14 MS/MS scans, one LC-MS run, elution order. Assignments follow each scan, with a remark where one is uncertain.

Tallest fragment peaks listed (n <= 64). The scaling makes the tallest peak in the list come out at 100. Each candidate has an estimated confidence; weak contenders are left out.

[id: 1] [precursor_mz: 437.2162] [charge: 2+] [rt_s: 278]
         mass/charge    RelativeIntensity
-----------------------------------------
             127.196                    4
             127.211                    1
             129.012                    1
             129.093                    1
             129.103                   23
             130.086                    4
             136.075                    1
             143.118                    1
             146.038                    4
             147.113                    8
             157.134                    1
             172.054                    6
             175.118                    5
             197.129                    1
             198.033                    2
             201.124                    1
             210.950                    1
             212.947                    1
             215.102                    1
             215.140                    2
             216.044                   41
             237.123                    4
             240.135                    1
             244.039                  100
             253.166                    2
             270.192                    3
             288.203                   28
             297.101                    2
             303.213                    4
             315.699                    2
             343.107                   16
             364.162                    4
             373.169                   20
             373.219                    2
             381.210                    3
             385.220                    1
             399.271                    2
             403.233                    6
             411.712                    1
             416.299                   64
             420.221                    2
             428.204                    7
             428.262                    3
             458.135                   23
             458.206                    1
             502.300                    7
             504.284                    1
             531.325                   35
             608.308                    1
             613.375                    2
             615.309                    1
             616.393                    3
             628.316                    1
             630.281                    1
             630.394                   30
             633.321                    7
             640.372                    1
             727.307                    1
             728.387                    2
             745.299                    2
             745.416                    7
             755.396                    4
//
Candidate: (-17.03)-QAC(+57.02)DKLR
Est. probability: 35%
Other candidates: none in contention
Assignments: {"175.118": "y1", "270.192": "y2-H2O", "288.203": "y2", "343.107": "b3", "399.271": "y3-NH3", "416.299": "y3", "458.135": "b4", "531.325": "y4"}

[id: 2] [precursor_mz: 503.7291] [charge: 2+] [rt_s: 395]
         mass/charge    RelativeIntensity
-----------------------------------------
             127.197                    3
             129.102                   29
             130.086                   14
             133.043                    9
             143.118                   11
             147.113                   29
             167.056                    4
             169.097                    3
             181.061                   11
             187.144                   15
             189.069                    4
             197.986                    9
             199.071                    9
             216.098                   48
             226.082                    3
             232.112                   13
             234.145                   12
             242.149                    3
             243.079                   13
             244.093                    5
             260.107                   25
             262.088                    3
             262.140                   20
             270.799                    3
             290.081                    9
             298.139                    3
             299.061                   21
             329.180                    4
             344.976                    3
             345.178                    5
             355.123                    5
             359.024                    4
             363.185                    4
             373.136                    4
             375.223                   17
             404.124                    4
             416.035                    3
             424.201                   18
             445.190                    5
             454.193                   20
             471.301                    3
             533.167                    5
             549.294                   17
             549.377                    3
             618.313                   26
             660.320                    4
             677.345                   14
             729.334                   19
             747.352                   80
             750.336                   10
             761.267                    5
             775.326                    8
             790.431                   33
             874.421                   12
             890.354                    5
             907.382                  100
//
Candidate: VC(+57.02)ENELDK
Est. probability: 95%
Other candidates: none in contention
Mass error: -0.1 ppm
Backbone bonds with an ion: 6 of 7
Order not shown by the fragments: N4-E5
Assignments: {"129.102": "y1-H2O", "130.086": "y1-NH3", "133.043": "imm(C(cam))", "147.113": "y1", "216.098": "int EN-CO", "226.082": "int EN-H2O", "232.112": "a2", "244.093": "int EN", "260.107": "b2", "262.088": "int C(+57.02)E-CO", "262.140": "y2", "290.081": "int C(+57.02)E", "355.123": "int ENE-H2O", "373.136": "int ENE", "375.223": "y3", "404.124": "int C(+57.02)EN", "445.190": "y7-H2O++", "454.193": "y7++", "533.167": "int C(+57.02)ENE", "618.313": "y5", "747.352": "y6", "890.354": "y7-NH3", "907.382": "y7"}

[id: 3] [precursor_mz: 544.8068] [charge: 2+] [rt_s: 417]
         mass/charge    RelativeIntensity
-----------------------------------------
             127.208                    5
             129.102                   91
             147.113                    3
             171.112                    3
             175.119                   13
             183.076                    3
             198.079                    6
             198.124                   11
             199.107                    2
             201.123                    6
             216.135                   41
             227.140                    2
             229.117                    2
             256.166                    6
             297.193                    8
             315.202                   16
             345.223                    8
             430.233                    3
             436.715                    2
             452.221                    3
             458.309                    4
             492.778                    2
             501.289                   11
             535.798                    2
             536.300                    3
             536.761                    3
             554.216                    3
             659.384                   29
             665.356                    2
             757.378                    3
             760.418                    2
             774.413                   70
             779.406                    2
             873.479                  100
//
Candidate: SKVDNSIAVR
Est. probability: 98%
Other candidates: none in contention
Mass error: +0.4 ppm
Backbone bonds with an ion: 7 of 9
Order not shown by the fragments: N5-S6, A8-V9
Assignments: {"171.112": "int AV", "175.119": "y1", "198.124": "b2-H2O", "199.107": "b2-NH3", "201.123": "int SI", "216.135": "b2", "297.193": "b3-H2O", "315.202": "b3", "345.223": "y3", "430.233": "b4", "458.309": "y4", "492.778": "y9-NH3++", "501.289": "y9++", "535.798": "precursor-H2O++", "536.300": "precursor-NH3++", "659.384": "y6", "757.378": "y7-NH3", "774.413": "y7", "873.479": "y8"}

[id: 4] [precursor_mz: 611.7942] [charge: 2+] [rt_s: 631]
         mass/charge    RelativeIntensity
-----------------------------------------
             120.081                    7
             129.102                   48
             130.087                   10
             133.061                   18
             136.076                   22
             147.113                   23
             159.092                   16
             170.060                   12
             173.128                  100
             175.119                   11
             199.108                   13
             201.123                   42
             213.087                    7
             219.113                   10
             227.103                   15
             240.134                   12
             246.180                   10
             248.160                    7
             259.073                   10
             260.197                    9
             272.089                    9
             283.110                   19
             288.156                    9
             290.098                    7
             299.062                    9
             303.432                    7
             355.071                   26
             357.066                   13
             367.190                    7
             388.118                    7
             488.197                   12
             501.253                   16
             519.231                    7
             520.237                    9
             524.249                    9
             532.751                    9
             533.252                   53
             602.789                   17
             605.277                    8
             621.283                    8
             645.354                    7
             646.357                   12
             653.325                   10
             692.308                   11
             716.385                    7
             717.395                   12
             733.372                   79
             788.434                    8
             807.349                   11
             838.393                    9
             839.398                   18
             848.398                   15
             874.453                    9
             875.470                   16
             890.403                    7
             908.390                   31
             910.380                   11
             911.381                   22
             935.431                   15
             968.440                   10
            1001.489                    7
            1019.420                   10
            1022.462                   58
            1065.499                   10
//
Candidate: SLSSTEPTDSAK
Est. probability: 85%
Other candidates: none in contention
Mass error: +1.1 ppm
Backbone bonds with an ion: 5 of 11
Order not shown by the fragments: S1-L2, T5-E6, P7-A11
Assignments: {"129.102": "y1-H2O", "130.087": "y1-NH3", "147.113": "y1", "173.128": "a2", "201.123": "b2", "288.156": "b3", "602.789": "precursor-H2O++", "605.277": "b6", "848.398": "y8", "935.431": "y9", "1022.462": "y10"}

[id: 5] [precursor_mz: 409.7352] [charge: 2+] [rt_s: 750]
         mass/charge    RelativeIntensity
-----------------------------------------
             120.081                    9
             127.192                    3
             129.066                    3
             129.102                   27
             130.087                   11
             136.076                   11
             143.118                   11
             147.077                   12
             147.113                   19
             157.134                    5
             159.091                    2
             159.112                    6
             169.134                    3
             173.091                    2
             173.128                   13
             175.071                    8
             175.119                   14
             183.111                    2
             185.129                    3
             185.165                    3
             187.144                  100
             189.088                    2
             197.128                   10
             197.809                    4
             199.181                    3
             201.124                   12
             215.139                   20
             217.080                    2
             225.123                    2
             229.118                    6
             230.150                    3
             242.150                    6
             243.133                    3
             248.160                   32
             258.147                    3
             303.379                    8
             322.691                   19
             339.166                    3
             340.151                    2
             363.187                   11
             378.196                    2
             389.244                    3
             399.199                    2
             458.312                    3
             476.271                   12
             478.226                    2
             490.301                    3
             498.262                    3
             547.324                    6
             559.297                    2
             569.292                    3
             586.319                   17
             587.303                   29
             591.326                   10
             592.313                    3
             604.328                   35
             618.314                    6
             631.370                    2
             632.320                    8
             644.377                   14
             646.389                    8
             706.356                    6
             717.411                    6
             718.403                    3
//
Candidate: TLQIDTK
Est. probability: 95%
Other candidates: none in contention
Mass error: +1.6 ppm
Backbone bonds with an ion: 6 of 6
Order not shown by the fragments: none
Assignments: {"129.102": "y1-H2O", "130.087": "y1-NH3", "147.113": "y1", "187.144": "a2", "189.088": "int DT-CO", "197.128": "b2-H2O", "201.124": "int ID-CO", "215.139": "b2", "217.080": "int DT", "229.118": "int ID", "230.150": "y2-H2O", "242.150": "int LQ", "248.160": "y2", "363.187": "y3", "476.271": "y4", "586.319": "y5-H2O", "587.303": "y5-NH3", "604.328": "y5", "717.411": "y6"}

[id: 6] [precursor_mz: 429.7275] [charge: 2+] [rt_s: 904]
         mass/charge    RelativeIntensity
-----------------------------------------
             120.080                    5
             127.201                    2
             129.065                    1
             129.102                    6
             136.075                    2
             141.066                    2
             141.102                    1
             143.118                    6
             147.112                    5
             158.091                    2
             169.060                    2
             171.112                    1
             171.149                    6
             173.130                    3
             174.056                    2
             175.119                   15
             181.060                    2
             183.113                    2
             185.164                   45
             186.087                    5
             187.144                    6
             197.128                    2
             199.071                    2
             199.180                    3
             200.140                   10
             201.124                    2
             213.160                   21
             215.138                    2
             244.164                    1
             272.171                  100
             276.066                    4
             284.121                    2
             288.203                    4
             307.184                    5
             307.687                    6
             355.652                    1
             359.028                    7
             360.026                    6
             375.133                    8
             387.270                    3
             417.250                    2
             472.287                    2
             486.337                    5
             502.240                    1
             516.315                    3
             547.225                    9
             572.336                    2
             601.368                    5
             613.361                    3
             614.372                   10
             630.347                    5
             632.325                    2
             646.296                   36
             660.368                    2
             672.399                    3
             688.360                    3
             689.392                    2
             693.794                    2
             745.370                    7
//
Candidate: IVVDC(+57.02)PR
Est. probability: 35%
Other candidates: LVVDC(+57.02)PR (35%)
Mass alone cannot separate the I and L versions.
Assignments, taking the likeliest candidate: {"158.091": "y1-NH3", "175.119": "y1", "185.164": "a2", "213.160": "b2", "272.171": "y2", "276.066": "int DC(+57.02)", "375.133": "int VDC(+57.02)", "547.225": "y4", "646.296": "y5", "745.370": "y6"}

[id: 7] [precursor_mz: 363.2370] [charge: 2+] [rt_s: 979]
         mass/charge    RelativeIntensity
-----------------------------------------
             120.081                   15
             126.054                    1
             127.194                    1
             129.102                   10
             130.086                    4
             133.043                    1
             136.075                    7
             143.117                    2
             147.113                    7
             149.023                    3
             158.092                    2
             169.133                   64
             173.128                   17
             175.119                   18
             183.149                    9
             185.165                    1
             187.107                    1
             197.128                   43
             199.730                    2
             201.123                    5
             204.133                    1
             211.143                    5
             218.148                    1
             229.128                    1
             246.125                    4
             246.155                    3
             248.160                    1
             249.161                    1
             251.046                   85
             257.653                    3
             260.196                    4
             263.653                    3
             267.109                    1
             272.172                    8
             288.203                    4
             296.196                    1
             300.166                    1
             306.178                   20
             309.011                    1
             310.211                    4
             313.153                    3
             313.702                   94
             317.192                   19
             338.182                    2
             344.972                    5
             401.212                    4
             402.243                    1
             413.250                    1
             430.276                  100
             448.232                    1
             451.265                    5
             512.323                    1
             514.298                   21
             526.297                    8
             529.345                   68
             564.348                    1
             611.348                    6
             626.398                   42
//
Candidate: VPVLAAR
Est. probability: 95%
Other candidates: none in contention
Mass error: -0.2 ppm
Backbone bonds with an ion: 6 of 6
Order not shown by the fragments: none
Assignments: {"158.092": "y1-NH3", "169.133": "a2", "175.119": "y1", "197.128": "b2", "229.128": "y2-NH3", "246.155": "y2", "296.196": "b3", "300.166": "y3-NH3", "310.211": "int PVL", "313.702": "y6++", "317.192": "y3", "413.250": "y4-NH3", "430.276": "y4", "512.323": "y5-NH3", "529.345": "y5", "626.398": "y6"}

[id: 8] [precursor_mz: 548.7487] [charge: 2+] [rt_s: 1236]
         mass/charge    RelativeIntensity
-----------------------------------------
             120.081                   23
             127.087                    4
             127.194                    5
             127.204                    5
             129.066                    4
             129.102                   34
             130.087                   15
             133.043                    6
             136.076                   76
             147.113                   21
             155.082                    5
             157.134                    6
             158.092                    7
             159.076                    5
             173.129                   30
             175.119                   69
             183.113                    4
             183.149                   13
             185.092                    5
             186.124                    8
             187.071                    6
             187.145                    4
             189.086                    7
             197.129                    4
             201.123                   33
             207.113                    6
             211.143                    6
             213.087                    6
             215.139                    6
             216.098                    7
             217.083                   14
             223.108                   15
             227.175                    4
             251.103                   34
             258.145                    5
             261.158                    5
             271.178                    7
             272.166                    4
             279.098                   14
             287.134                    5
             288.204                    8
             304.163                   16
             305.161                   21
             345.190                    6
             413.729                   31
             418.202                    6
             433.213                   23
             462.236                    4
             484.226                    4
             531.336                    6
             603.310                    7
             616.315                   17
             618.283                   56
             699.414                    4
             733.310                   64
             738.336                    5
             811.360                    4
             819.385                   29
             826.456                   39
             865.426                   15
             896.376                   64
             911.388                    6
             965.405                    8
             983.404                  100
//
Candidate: ISYDAENER
Est. probability: 98%
Other candidates: none in contention
Mass error: -0.4 ppm
Backbone bonds with an ion: 7 of 8
Order not shown by the fragments: A5-E6
Assignments: {"136.076": "imm(Y)", "158.092": "y1-NH3", "159.076": "int DA-CO", "173.129": "a2", "175.119": "y1", "183.113": "b2-H2O", "187.071": "int DA", "201.123": "b2", "223.108": "int SY-CO", "251.103": "int SY", "279.098": "int YD", "287.134": "y2-NH3", "304.163": "y2", "418.202": "y3", "618.283": "y5", "733.310": "y6", "896.376": "y7", "983.404": "y8"}

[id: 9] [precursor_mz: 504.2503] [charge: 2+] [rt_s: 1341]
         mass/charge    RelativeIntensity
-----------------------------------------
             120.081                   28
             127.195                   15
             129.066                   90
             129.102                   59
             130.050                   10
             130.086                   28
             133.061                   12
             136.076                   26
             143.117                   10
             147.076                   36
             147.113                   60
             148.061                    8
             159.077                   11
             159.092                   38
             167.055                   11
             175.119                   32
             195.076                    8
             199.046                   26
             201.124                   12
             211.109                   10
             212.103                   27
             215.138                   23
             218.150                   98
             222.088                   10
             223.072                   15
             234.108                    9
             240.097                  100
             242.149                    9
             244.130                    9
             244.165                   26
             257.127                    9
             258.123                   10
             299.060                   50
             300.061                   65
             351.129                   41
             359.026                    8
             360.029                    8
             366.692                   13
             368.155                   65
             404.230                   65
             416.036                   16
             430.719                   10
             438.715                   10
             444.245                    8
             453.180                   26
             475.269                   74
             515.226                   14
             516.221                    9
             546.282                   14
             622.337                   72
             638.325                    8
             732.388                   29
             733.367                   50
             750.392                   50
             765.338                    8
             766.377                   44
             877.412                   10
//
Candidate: EQQFAWAK
Est. probability: 99%
Other candidates: none in contention
Mass error: -1.2 ppm
Backbone bonds with an ion: 6 of 7
Order not shown by the fragments: E1-Q2
Assignments: {"120.081": "imm(F)", "129.102": "y1-H2O", "130.086": "y1-NH3", "147.113": "y1", "159.092": "imm(W)", "201.124": "y2-NH3", "218.150": "y2", "240.097": "b2-H2O", "257.127": "int QQ", "258.123": "int AW", "368.155": "b3-H2O", "404.230": "y3", "475.269": "y4", "515.226": "b4-H2O", "622.337": "y5", "733.367": "y6-NH3", "750.392": "y6"}

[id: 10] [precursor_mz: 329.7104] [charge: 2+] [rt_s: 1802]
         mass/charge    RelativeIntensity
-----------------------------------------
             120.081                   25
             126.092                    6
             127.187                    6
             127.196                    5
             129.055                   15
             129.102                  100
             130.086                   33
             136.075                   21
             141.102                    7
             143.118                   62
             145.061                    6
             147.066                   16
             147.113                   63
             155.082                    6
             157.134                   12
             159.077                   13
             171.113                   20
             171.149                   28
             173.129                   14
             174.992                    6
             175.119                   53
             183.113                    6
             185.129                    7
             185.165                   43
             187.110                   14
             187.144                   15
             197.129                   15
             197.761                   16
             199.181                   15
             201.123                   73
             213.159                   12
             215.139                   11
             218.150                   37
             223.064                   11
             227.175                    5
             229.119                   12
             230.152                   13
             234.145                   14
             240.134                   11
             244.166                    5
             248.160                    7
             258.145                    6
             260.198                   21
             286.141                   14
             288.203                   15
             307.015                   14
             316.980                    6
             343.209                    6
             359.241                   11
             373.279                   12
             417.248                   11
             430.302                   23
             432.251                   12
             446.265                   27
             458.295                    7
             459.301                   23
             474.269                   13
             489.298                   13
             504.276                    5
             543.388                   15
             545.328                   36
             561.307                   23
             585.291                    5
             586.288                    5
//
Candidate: no confident match

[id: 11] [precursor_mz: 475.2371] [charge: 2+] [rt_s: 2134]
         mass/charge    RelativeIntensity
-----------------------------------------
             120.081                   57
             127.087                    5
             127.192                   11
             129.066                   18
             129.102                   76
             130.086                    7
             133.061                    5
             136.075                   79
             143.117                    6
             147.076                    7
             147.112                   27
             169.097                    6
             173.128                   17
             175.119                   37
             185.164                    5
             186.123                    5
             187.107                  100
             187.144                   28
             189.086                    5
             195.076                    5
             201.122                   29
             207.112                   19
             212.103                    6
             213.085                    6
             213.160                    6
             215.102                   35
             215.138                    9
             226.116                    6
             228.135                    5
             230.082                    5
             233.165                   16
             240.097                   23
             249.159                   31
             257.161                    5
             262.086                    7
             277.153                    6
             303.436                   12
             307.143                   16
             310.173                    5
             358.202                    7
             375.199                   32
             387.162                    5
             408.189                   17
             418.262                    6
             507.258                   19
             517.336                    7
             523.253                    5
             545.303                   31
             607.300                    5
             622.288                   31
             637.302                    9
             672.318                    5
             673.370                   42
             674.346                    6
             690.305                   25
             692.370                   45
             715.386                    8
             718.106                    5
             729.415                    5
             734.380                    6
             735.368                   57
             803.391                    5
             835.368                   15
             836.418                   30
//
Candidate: DVLDVTC(+57.02)K
Est. probability: 95%
Other candidates: none in contention
Mass error: +1.1 ppm
Backbone bonds with an ion: 6 of 7
Order not shown by the fragments: D1-V2
Assignments: {"129.102": "y1-H2O", "130.086": "y1-NH3", "147.112": "y1", "187.107": "a2", "215.102": "b2", "307.143": "y2", "310.173": "b3-H2O", "408.189": "y3", "507.258": "y4", "622.288": "y5", "735.368": "y6"}

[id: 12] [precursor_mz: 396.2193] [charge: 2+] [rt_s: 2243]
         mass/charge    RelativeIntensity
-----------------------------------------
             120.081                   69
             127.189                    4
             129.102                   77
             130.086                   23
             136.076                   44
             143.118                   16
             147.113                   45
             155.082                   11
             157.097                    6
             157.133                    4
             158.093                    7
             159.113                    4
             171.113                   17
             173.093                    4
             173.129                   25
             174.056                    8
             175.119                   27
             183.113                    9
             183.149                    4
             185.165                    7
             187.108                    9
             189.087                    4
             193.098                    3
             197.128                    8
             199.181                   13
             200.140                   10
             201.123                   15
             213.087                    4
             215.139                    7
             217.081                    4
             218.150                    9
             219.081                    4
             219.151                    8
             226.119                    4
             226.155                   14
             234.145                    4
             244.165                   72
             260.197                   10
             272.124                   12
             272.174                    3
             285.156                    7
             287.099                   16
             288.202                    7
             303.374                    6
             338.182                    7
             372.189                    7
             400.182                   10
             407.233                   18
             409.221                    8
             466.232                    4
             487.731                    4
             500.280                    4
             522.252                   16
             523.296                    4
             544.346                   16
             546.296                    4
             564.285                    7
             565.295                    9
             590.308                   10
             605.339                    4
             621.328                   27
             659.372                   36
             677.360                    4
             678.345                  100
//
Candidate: LGVDYPK
Est. probability: 98%
Other candidates: none in contention
Mass error: +1.9 ppm
Backbone bonds with an ion: 6 of 6
Order not shown by the fragments: none
Assignments: {"129.102": "y1-H2O", "130.086": "y1-NH3", "136.076": "imm(Y)", "143.118": "a2", "147.113": "y1", "171.113": "b2", "226.155": "y2-H2O", "244.165": "y2", "272.124": "int GVD", "407.233": "y3", "522.252": "y4", "621.328": "y5", "678.345": "y6"}

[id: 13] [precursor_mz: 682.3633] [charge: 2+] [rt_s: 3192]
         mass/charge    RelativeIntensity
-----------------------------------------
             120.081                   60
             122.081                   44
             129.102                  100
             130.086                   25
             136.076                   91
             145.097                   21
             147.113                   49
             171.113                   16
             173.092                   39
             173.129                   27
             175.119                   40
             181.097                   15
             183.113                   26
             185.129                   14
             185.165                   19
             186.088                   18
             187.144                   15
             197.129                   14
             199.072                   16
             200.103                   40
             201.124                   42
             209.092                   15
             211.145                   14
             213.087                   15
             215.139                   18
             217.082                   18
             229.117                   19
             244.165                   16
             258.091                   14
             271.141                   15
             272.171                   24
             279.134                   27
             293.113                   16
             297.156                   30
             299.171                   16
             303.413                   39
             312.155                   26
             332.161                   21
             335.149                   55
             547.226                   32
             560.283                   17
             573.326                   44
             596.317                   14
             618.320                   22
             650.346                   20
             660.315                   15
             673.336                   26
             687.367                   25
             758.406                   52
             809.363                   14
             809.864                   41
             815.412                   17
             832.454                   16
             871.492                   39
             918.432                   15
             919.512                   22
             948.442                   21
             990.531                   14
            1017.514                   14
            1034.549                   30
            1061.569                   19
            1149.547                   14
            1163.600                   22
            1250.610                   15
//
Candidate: LSEYLANPTLDK
Est. probability: 99%
Other candidates: none in contention
Mass error: +6.6 ppm
Backbone bonds with an ion: 8 of 11
Order not shown by the fragments: P8-D11
Assignments: {"129.102": "y1-H2O", "130.086": "y1-NH3", "136.076": "imm(Y)", "147.113": "y1", "173.129": "a2", "183.113": "b2-H2O", "201.124": "b2", "299.171": "int LAN", "312.155": "b3-H2O", "573.326": "y5", "687.367": "y6", "758.406": "y7", "871.492": "y8", "1017.514": "y9-NH3", "1034.549": "y9", "1163.600": "y10", "1250.610": "y11"}

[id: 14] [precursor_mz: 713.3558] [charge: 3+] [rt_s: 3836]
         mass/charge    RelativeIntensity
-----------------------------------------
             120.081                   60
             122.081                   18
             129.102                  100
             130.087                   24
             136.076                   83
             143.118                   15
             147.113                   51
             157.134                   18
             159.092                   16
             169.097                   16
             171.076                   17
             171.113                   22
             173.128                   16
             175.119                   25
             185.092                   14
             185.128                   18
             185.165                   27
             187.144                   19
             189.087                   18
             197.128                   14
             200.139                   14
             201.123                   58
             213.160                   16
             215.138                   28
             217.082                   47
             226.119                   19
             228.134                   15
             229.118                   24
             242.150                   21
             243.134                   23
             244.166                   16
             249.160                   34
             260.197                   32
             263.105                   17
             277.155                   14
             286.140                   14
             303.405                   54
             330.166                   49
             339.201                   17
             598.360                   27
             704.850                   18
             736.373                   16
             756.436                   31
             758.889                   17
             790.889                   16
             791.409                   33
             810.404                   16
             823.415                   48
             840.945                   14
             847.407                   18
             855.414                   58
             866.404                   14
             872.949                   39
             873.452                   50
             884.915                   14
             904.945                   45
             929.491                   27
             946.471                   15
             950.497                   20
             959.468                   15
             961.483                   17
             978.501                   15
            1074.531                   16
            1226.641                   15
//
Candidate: TDIVEIM(+15.99)RENNAM(+15.99)SLELK
Est. probability: 90%
Other candidates: none in contention
Mass error: +2.8 ppm
Backbone bonds with an ion: 6 of 17
Order not shown by the fragments: T1-D2, I6-E16
Assignments: {"129.102": "y1-H2O", "130.087": "y1-NH3", "147.113": "y1", "189.087": "a2", "217.082": "b2", "260.197": "y2", "330.166": "b3", "758.889": "y13-CH4SO++", "790.889": "y13++", "823.415": "y14-CH4SO++", "855.414": "y14++", "866.404": "b15-H2O++", "872.949": "y15-CH4SO++", "873.452": "y15-CH4SO++ isotope", "904.945": "y15++", "929.491": "y16-CH4SO++", "961.483": "y16++"}

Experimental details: The protease here was trypsin. MS/MS fragmentation: HCD.